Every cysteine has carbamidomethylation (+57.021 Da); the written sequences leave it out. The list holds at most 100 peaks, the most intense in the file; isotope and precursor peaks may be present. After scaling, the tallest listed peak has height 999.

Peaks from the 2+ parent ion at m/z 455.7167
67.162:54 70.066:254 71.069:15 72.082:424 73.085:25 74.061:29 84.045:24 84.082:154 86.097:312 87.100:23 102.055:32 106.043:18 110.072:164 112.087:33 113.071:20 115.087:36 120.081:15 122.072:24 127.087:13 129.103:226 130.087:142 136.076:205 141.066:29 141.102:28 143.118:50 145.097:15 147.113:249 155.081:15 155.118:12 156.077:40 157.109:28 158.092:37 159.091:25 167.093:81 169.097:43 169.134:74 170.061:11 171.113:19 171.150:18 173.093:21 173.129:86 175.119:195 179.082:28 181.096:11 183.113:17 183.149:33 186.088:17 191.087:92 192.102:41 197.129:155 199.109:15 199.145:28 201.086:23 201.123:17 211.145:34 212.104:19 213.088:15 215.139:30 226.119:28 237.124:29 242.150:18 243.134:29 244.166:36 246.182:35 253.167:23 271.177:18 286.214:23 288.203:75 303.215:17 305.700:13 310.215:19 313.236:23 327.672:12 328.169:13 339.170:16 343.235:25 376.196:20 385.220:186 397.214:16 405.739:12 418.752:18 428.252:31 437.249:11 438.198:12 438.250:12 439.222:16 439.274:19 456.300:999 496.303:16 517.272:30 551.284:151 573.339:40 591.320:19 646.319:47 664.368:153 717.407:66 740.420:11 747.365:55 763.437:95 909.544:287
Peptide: YTENDLR - 95%
Mods: none
Molecular formula: C38H59N11O15
Matched intensity: 20%
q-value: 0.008
Protein: DUF2017 domain-containing protein (SRIMR7_25680, A0ABY3Z605)
Position in protein: 95-101
Observed mass: 909.419 Da
Stretches of unproven order: N4-D5
Annotated peaks:
m/z 74.061: immonium T
m/z 84.045: immonium E-H2O
m/z 86.097: immonium L/I
m/z 87.100: immonium L/I 13C
m/z 102.055: immonium E
m/z 112.087: immonium R-NH3
m/z 136.076: immonium Y
m/z 157.109: y1-H2O
m/z 158.092: y1-NH3
m/z 175.119: y1
m/z 237.124: a2
m/z 271.177: y2-NH3
m/z 288.203: y2
m/z 385.220: y3-H2O
m/z 517.272: y4
m/z 646.319: y5
m/z 747.365: y6

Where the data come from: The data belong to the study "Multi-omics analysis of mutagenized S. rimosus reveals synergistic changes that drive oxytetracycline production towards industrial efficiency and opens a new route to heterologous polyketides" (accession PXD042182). Biological source: Streptomyces rimosus subsp. rimosus. Conditions of this sample: material: cells. The enzyme used for digestion was trypsin. Spectra from Q Exactive HF. Where isotope peaks gave a fragment's charge, it was converted to its singly charged m/z.